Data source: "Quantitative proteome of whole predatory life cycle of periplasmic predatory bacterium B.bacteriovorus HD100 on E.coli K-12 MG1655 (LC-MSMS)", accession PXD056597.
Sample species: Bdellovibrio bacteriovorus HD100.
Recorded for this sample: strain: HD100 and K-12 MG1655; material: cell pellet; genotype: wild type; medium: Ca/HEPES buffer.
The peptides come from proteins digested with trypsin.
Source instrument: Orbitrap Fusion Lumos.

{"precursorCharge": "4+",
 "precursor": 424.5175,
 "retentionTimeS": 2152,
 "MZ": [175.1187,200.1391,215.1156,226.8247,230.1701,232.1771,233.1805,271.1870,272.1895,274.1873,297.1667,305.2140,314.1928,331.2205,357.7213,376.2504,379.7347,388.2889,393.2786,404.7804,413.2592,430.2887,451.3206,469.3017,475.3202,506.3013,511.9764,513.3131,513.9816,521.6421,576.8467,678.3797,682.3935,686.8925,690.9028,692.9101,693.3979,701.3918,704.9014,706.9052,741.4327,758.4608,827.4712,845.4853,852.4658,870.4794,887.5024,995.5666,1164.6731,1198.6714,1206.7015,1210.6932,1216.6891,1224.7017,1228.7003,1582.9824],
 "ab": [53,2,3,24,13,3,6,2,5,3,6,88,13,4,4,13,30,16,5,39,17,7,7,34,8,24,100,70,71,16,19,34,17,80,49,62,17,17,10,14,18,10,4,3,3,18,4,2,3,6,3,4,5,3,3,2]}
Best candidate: [TMTpro]-AK[TMTpro]ETNLVRR
Conf.: near certain
Next best: n/a
Monoisotopic mass: 1694.0448 Da
Precursor mass error: -2.3 ppm
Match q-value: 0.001
Organism: Bdellovibrio bacteriovorus
Identified fragments: 305.2140 cleaved tag | 175.1187 y1 | 404.7804 b2++ | 469.3017 b3++ | 379.7347 y6++ | 576.8467 b5++ | 741.4327 y6-NH3 | 870.4794 y7-NH3 | 413.2592 y3-NH3 | 376.2504 b1 | 314.1928 y2-NH3 | 758.4608 y6 | 430.2887 y3 | 272.1895 y4++ | 331.2205 y2 | 887.5024 y7